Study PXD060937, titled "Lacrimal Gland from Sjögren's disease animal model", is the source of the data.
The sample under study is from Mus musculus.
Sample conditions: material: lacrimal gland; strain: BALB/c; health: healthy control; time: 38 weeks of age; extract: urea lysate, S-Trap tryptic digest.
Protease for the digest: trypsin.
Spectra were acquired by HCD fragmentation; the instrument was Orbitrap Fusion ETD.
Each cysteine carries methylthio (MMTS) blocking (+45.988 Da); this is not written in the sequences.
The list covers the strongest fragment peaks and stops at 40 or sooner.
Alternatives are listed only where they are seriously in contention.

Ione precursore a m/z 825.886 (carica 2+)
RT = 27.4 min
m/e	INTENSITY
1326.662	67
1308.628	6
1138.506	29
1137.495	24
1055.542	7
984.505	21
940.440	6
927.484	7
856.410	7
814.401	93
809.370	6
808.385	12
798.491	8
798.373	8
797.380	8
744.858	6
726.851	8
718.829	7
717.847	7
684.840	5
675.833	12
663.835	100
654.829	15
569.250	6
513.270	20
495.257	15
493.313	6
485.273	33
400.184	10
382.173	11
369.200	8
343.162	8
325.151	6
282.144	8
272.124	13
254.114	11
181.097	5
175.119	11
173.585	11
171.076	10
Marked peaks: {"569.25": "y11^2+", "718.83": "y14^2+", "1137.50": "y11", "1138.51": "y11 M+1"}
Best candidate: LTPTTPESSSTGTEDK, probability 0.60
Precursor neutral mass: 1649.757 Da